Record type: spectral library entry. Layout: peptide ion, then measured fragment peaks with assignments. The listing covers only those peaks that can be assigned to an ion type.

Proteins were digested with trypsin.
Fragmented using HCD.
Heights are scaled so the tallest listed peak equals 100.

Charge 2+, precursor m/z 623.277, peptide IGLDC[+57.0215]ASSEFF
102.055 4 imm E
120.081 100 imm F
166.086 37 y1
171.113 1 b2
199.072 2 internal-SE-H2O
217.083 3 internal-SE
232.075 2 internal-C[+57.0215]A
276.064 1 internal-DC[+57.0215]
286.103 2 internal-SSE-H2O
286.141 2 internal-GLD
304.114 1 internal-SSE
313.154 14 y2
319.107 2 internal-C[+57.0215]AS
347.104 1 internal-DC[+57.0215]A
399.223 3 b4
434.137 2 internal-DC[+57.0215]AS
446.171 2 internal-GLDC[+57.0215]
559.254 2 b5
630.292 2 b6
717.329 1 b7
786.340 3 b8-H2O
933.399 3 b9
How sure: 0.99

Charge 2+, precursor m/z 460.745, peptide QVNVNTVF
101.071 9 a1
120.081 100 imm F
166.086 67 y1
173.129 7 internal-TV-CO
183.113 15 internal-TV-H2O
186.123 4 internal-VN-CO
198.087 9 internal-NT-H2O
200.140 7 a2
201.123 4 internal-TV
210.123 2 b2-H2O
211.108 6 b2-NH3
214.118 14 internal-VN
216.098 17 internal-NT
228.134 8 b2
265.157 4 y2
297.155 10 internal-VNT-H2O
315.166 5 internal-VNT
324.167 5 b3-H2O
325.150 17 b3-NH3
328.162 5 internal-NVN
342.176 15 b3
413.251 4 a4
423.235 10 b4-H2O
424.218 11 b4-NH3
429.207 8 internal-NVNT
441.245 21 b4
527.290 2 a5
537.274 10 b5-H2O
538.263 4 b5-NH3
555.287 9 b5
638.326 18 b6-H2O
639.310 17 b6-NH3
656.338 13 b6
How sure: 0.99

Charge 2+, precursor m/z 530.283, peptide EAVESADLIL
102.055 37 a1
132.102 100 y1
183.078 8 b2-H2O
201.087 23 b2
227.175 54 y2-H2O
245.186 30 y2
274.103 13 internal-SAD
282.146 33 b3-H2O
300.154 23 b3
403.145 36 internal-ESAD
411.188 27 b4-H2O
429.196 34 b4
498.220 28 b5-H2O
516.228 29 b5
569.263 16 b6-H2O
587.269 17 b6
684.285 22 b7-H2O
702.294 72 b7
797.358 14 b8-H2O
815.366 23 b8
How sure: 0.99